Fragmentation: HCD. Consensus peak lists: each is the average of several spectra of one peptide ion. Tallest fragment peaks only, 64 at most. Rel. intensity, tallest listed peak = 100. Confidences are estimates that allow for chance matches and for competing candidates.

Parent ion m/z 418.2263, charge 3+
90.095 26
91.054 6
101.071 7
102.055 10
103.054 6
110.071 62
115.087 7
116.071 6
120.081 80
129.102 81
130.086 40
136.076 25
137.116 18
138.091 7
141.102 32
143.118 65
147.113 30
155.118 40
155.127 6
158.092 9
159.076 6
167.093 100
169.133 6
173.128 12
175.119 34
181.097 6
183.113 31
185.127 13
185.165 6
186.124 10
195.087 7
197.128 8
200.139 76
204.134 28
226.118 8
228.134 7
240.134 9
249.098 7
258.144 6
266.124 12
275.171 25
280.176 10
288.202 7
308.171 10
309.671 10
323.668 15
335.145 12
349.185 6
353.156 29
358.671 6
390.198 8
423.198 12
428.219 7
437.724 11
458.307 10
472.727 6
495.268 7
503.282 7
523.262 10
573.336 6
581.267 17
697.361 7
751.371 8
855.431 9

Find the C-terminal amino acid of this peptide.
It is lysine (K).

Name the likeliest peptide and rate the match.
NIGISAH(cam)IDAGK
Estimated probability: 0.99

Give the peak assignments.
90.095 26 ?
91.054 6 ?
101.071 7 ?
102.055 10 ?
103.054 6 ?
110.071 62 imm. H
115.087 7 ?
116.071 6 ?
120.081 80 ?
129.102 81 y1-18
130.086 40 y1-17
136.076 25 ?
137.116 18 ?
138.091 7 y3^2
141.102 32 ?
143.118 65 ?
147.113 30 y1
155.118 40 ?
155.127 6 ?
158.092 9 ?
159.076 6 ?
167.093 100 ?
169.133 6 ?
173.128 12 ?
175.119 34 ?
181.097 6 ?
183.113 31 ?
185.127 13 ?
185.165 6 ?
186.124 10 y2-18
195.087 7 ?
197.128 8 ?
200.139 76 a2
204.134 28 y2
226.118 8 ?
228.134 7 b2
240.134 9 ?
249.098 7 ?
258.144 6 y3-17
266.124 12 ?
275.171 25 y3
280.176 10 ?
288.202 7 ?
308.171 10 ?
309.671 10 ?
323.668 15 ?
335.145 12 int. SAH(cam)-18
349.185 6 y6^2
353.156 29 int. SAH(cam)
358.671 6 ?
390.198 8 y4
423.198 12 int. H(cam)ID
428.219 7 y8^2
437.724 11 ?
458.307 10 ?
472.727 6 ?
495.268 7 ?
503.282 7 y5
523.262 10 ?
573.336 6 ?
581.267 17 ?
697.361 7 y6
751.371 8 y7-17
855.431 9 y8

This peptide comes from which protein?
Elongation factor G (fusA, P0A6M8), residues 12 to 23.

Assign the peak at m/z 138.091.
Ion y3^2 is the peak at m/z 138.091: the last 3 residues (AGK), charge 2+.

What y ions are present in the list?
y1, y2, y3, y4, y5, y6 and y8.

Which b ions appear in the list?
b2.